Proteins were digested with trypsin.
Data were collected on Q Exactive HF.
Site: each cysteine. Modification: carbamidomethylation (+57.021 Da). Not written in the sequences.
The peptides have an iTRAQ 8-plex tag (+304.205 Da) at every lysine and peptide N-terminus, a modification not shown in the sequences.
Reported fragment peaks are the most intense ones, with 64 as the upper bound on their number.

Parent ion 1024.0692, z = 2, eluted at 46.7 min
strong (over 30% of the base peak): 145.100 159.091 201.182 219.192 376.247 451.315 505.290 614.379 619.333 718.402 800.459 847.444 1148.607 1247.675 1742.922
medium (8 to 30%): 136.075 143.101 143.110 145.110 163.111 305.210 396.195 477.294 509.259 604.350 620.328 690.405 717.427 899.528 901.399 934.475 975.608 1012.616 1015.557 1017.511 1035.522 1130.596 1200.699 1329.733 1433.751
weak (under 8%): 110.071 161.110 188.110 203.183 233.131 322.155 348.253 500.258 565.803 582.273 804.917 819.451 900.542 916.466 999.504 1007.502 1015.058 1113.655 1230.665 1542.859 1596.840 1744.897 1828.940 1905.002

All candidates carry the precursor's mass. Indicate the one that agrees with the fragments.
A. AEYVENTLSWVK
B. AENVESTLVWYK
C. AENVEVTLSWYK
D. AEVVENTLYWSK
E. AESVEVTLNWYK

Best fit: B

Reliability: 99%
Interpreted peaks:
451.315 → y1
614.379 → y2
800.459 → y3
899.528 → y4
1012.616 → y5
1113.655 → y6
1200.699 → y7
1329.733 → y8
376.247 → b1
505.290 → b2
619.333 → b3
718.402 → b4
847.444 → b5
934.475 → b6
1035.522 → b7
1148.607 → b8
1247.675 → b9
1433.751 → b10
916.466 → b6-H2O
1017.511 → b7-H2O
1130.596 → b8-H2O
348.253 → a1
477.294 → a2
690.405 → a4
819.451 → a5
1015.058 → prec-H2O++
1015.557 → prec-NH3++
136.075 → Y immonium
159.091 → W immonium
305.210 → whole tag